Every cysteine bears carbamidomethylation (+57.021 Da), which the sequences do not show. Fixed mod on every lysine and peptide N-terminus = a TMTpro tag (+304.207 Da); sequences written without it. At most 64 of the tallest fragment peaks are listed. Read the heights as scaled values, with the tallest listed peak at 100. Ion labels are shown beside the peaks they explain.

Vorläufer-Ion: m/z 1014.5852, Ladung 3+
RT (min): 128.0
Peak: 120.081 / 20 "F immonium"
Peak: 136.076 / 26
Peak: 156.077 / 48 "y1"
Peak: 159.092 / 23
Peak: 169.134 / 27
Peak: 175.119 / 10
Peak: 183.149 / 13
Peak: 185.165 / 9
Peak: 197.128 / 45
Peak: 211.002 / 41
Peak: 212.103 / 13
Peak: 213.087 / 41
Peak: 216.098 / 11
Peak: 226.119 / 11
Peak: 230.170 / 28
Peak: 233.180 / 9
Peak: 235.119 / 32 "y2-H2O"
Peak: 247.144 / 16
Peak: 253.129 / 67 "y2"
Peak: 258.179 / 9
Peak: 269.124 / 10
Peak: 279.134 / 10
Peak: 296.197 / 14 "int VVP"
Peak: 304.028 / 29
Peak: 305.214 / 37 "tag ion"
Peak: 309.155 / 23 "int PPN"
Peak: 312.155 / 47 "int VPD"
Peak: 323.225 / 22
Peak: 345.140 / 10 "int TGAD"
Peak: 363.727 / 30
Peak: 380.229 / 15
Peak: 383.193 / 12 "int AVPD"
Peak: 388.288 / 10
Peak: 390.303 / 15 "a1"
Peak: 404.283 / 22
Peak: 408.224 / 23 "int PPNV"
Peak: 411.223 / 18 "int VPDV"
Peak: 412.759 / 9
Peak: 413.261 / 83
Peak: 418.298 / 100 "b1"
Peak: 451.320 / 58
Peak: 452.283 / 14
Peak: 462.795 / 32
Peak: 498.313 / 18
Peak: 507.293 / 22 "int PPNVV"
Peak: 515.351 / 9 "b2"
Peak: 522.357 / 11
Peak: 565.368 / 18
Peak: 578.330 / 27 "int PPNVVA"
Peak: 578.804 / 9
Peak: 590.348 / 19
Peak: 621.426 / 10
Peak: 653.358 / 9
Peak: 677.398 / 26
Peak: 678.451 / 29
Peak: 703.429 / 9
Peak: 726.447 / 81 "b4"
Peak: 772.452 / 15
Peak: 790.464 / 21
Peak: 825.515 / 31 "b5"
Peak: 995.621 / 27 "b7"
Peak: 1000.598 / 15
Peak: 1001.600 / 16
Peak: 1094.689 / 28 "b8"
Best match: LPPNVVAVPDVVQAATGADILVFVVPH
Match confidence: 0.90
Modified residues: only the fixed ones | Chemical formula: C136[13C]7H230N32[15N]2O38 | Calculated monoisotopic mass: 3040.7286 Da | Explained intensity: 43% | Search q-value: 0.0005 | Source protein: Glycerol-3-phosphate dehydrogenase [NAD(+)], cytoplasmic (Gpd1, O35077) | Position in protein: 69-95 | Termini: one end was not made by the enzyme

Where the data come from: The sample was prepared from Rattus norvegicus. Sample conditions: strain: Wistar (RjHan:WI), male; material: liver; fraction: 1. Protease: trypsin. Instrument: Q Exactive HF, HCD.